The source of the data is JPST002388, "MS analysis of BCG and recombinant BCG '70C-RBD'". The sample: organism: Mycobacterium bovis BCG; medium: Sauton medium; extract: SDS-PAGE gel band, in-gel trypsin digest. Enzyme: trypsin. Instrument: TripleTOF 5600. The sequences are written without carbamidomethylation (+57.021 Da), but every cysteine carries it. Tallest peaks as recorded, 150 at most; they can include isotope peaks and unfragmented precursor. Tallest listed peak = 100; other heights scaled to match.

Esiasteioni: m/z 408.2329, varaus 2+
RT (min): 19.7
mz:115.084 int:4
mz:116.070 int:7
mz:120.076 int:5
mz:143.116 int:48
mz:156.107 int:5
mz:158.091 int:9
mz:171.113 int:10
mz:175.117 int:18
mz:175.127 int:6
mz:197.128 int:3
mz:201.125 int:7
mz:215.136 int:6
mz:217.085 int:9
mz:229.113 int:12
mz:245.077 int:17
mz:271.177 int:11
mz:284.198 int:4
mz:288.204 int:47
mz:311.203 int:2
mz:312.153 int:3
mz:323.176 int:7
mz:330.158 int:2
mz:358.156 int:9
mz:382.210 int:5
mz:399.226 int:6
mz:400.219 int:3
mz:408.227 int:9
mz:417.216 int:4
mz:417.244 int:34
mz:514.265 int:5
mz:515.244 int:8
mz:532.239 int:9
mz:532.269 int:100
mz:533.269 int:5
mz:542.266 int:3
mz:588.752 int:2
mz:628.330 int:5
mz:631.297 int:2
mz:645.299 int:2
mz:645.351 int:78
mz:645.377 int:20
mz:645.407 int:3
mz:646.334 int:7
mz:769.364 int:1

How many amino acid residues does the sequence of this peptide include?
Length: 7 residues.

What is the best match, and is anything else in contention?
GLIDELR
Posterior probability: 99%

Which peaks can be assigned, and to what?
143.12: a2, 158.09: y1-NH3, 171.11: b2, 175.12: y1, 217.09: internal DE-CO, 245.08: internal DE, 271.18: y2-NH3, 284.20: b3, 288.20: y2, 323.18: y5++, 358.16: internal IDE, 399.23: b4, 400.22: y3-NH3, 417.24: y3, 514.27: y4-H2O, 515.24: y4-NH3, 532.27: y4, 533.27: y4 13C, 628.33: y5-NH3, 645.35: y5

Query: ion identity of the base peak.
It is y4 at m/z 532.269: the last 4 residues (DELR), charge 1+.